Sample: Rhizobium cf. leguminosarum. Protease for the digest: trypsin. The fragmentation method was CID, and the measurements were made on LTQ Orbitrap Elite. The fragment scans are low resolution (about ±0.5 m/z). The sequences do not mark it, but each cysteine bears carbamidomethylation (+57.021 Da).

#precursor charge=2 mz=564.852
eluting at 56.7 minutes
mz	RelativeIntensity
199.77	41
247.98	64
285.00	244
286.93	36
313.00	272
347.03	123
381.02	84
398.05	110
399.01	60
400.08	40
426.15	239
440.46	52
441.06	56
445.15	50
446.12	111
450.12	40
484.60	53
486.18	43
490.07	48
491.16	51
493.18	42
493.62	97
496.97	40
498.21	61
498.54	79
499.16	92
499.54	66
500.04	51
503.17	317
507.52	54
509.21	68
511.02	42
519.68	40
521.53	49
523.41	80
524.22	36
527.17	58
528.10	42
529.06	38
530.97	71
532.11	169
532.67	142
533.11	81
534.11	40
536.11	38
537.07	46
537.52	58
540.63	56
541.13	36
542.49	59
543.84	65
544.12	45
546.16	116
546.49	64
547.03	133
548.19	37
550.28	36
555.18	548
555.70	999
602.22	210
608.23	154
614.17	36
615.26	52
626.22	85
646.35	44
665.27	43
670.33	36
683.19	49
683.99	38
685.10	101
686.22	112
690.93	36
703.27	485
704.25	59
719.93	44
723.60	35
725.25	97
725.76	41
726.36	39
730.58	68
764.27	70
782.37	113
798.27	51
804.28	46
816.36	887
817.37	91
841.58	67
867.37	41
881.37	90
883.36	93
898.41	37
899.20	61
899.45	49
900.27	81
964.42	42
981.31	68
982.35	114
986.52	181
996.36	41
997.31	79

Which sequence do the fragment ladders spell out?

The 2+ precursor ion, m/z 564.852, has neutral mass 1127.689 Da.

y series read C-terminus first; origin at water plus a proton (19.018):
y2 247.98: +228.96 = a mass that would fit D + N, or K/Q + T
y3 347.03: +99.05 = V
y4 446.12: +99.09 = V
y5 503.17: +57.05 = G
y6 602.22: +99.05 = V
y7 703.27: +101.05 = T
y8 816.36: +113.09 = L/I
y10 986.52: +170.16 = a mass that would fit A + V, or G + L/I
Delta (MH+ - last y): 142.18 = perhaps A + A

b series, N-terminal end first, starting from the mass of a proton (1.007):
b? 313.00: +311.99 = perhaps R + R
b? 426.15: +113.15 = L/I
b? 527.17: +101.02 = T
b? 626.22: +99.05 = V
b? 683.19: +56.97 = G
b? 782.37: +99.18 = V
b? 881.37: +99.00 = V
b? 982.35: +100.98 = T
Gap between the last b ion and the whole peptide (MH+, less water): 128.34 = K/Q

Combined: <gap 142.18><gap 170.16>LTVGVVT(K/Q). These steps give only the mass of each gap. Leu and Ile weigh the same, so both are written L.

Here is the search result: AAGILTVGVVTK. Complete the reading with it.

- AA: calculated 142.074, observed 142.18
- GI: calculated 170.106, observed 170.16
Calculated mass 1127.691 Da; observed 1127.689 Da.

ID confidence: 99%
Peaks accounted for:
y2: 247.98
a4: 285.00
b4: 313.00
y3: 347.03
a5: 398.05
b5: 426.15
y4: 446.12
y5-NH3: 486.18
y10(2+): 493.62
a6: 499.16
y5: 503.17
b6-H2O: 509.21
b6: 527.17
parent-H2O(2+): 555.70
y6: 602.22
b7-H2O: 608.23
b7: 626.22
b8-H2O: 665.27
b8: 683.19
y7-NH3: 686.22
y7: 703.27
y7 M+1: 704.25
b9-H2O: 764.27
b9: 782.37
y8: 816.36
y8 M+1: 817.37
b10: 881.37
b11-H2O: 964.42
b11: 982.35
y10: 986.52